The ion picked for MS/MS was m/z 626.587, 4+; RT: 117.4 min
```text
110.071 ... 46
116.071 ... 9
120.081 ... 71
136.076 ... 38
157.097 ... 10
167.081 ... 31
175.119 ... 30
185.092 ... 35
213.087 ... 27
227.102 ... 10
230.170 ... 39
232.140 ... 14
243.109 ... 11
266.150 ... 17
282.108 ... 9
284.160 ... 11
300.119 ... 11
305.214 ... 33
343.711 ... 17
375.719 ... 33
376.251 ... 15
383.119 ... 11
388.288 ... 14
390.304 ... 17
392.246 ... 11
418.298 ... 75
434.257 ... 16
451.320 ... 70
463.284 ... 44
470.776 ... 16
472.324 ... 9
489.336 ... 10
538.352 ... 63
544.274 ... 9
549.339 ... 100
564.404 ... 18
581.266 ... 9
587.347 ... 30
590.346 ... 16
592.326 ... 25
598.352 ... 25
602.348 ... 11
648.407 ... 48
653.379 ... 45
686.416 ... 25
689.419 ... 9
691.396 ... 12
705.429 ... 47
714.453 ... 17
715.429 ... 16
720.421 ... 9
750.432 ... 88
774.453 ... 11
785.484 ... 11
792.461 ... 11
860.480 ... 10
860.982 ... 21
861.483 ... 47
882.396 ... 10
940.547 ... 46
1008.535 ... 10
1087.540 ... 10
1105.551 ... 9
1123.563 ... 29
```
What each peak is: 451.320 (y(1) +K[TMTpro]), 538.352 (y(2) +S), 653.379 (y(3) +D), 750.432 (y(4) +P), 375.719 (y(4)^2), 418.298 (b(1) +[TMTpro]-I), 549.339 (b(2) +M), 648.407 (b(3) +V), 705.429 (b(4) +G), 792.461 (b(5) +S), 1008.535 (b(7) +TD), 1123.563 (b(8) +D), 774.453 (b(5)-18), 1105.551 (b(8)-18), 390.304 (a(1)), 157.097 (internal-VG), 167.081 (internal-PS-18), 185.092 (internal-PS), 213.087 (internal-DP), 266.150 (internal-PSV-18), 282.108 (internal-DPS-18), 284.160 (internal-PSV), 300.119 (internal-DPS), 120.081 (Imm-F), 305.214 (whole tag)
Match: [TMTpro]-IMVGSTDDPSVFSLPDSK[TMTpro] 99%
Elemental formula: C98[13C]14H181N21[15N]4O36S; Backbone bonds with an ion: 11 of 17; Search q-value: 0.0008; Protein match: 5'-AMP-activated protein kinase subunit beta-2 (PRKAB2, O43741); Observed mass: 2502.319 Da; Residues whose order the peaks leave open: T6-D7, P9-L14
Probable co-eluting peptide: [TMTpro]-APNVVLVVSDSFDGR, 3+, precursor 627.01. Ions: 175.119 (y(1)), 232.140 (y(2)), 581.266 (y(5)), 587.347 (b(3)), 686.416 (b(4)), 785.484 (b(5)), 882.396 (y(8))

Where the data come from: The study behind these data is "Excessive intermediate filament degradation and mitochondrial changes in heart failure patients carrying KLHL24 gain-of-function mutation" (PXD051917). Species sampled: Homo sapiens. The sample was digested using trypsin. Mass spectrometer Orbitrap Exploris 480, fragmentation HCD.